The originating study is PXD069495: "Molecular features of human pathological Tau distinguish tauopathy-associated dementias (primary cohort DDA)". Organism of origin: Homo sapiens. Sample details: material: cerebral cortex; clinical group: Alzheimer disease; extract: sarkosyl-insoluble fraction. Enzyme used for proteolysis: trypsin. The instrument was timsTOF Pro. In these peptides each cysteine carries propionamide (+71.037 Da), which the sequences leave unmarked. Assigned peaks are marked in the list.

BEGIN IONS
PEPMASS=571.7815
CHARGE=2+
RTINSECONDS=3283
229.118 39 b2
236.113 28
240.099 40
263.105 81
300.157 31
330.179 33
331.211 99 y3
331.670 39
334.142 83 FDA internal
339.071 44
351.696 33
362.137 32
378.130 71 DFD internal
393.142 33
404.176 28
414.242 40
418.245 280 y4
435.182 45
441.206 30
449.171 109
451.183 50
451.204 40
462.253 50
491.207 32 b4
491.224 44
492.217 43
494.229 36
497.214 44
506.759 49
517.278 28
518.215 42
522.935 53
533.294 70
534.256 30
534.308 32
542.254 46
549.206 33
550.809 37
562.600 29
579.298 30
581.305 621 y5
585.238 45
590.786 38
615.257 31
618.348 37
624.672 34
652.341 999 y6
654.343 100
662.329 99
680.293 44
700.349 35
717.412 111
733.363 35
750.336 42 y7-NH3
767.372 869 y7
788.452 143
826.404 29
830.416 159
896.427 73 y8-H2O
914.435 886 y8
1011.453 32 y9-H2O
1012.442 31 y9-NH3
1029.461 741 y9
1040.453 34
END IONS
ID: IDFDAYSVGR (high)
Monoisotopic mass: 1141.5404 Da
Error: +7.0 ppm
Intensity explained: 67%
Bonds covered: 7 of 9
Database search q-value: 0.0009
Protein: Isoform LCRMP-1 of Dihydropyrimidinase-related protein 1 (CRMP1, Q14194-2)
Protein positions: 48-57
Organism: Homo sapiens
Stretches of unproven order: V8-R10